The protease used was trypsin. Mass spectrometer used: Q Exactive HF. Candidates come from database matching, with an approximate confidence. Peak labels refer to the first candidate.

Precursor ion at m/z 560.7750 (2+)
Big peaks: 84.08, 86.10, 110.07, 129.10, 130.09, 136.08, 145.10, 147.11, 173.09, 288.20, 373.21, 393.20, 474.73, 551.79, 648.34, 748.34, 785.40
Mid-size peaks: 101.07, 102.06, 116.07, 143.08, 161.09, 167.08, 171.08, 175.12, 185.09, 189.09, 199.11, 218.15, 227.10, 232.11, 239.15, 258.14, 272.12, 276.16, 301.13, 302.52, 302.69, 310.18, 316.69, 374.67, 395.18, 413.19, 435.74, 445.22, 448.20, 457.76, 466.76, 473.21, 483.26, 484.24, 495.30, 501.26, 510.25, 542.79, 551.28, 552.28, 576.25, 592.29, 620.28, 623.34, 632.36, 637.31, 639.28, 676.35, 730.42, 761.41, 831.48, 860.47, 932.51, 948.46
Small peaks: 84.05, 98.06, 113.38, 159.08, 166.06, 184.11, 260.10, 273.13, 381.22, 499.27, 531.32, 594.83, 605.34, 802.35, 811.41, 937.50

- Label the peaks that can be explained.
  y1-H2O (129.10), Y immonium (136.08), y1 (147.11), y3 (373.21), H immonium (110.07), a2 (145.10), y1-NH3 (130.09), y6²⁺ (393.20), K-NH3 immonium (84.08), b2 (173.09), y7²⁺ (474.73), y5 (648.34), y6 (785.40), b6 (748.34), internal YH (301.13), y7 (948.46), internal PE (227.10), internal HFQ (413.19), y4-NH3 (484.24), internal YHFQ (576.25), y8²⁺ (510.25), b4 (473.21), b5 (620.28), a4 (445.22), internal PE-CO (199.11), y4 (501.26), y4-H2O (483.26), internal YHF (448.20), Q immonium (101.07), y2-H2O (258.14), a5 (592.29), y2 (276.16), b6²⁺ (374.67), E immonium (102.06), internal YH-CO (273.13), E-H2O immonium (84.05)

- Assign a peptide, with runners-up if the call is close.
  * TAYHFQPEK: confident, 99%

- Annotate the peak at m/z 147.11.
  m/z 147.11 is assigned as y1, that is, the last residue (K), charge 1+.

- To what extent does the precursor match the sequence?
  Taking 560.7747 as the calculated m/z, the error equals +0.5 ppm.

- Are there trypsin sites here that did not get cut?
  No site was missed.